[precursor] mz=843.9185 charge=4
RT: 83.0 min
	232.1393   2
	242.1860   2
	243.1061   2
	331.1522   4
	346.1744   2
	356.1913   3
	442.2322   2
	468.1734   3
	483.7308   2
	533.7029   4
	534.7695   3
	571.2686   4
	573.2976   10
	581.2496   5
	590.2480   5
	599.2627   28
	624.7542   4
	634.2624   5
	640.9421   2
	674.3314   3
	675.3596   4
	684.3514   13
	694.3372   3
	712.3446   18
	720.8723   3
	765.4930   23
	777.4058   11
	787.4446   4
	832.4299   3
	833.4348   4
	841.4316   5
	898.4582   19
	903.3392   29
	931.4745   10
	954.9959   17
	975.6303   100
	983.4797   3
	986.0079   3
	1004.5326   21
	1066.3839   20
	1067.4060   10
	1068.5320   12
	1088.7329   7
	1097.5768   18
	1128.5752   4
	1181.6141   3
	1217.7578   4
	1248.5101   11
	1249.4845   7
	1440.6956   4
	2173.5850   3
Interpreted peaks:
573.2976	y5
674.3314	y6 +T
931.4745	y8 +EK
1068.5320	y9 +H
534.7695	y9 2+
1181.6141	y10 +L
720.8723	y12 2+ +C(cam)V
777.4058	y13 2+ +L
841.4316	y14 2+ +Q
898.4582	y15 2+ +N
954.9959	y16 2+ +L
1004.5326	y17 2+ +V
1097.5768	y19 2+ +SV
331.1522	b2 +(carb)-RM
903.3392	b7
1066.3839	b8 +Y
533.7029	b8 2+
590.2480	b9 2+ +L
712.3446	y12-NH3 2+
832.4299	y14-H2O 2+
581.2496	b9-H2O 2+
1248.5101	b10-H2O
1249.4845	b10-NH3
624.7542	b10-H2O 2+
1440.6956	b24-NH3 2+
243.1061	int. NQ
356.1913	int. LNQ
Leading candidate: (carb)-RMPC(cam)AEDYLSVVLNQLC(cam)VLHEKTPVSDR - 0.99
Mods: carbamylation on the N-terminus, carbamidomethylation on C4 and carbamidomethylation on C17
Calculated mass: 3371.6425 Da
Intensity explained: 52%
Bonds covered: 15 of 27
Protein: Albumin (ALB, P02768)
Protein's organism: Homo sapiens
Stretches of unproven order: R1-M2, P3-D7, S10-V11, C17-V18, E21-K22, P24-R28

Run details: The sample is from Homo sapiens. Sample details: material: urine; method: MStern blot, Q Exactive, 75 min gradient, DDA. Cleaved with trypsin. Frag. method: HCD.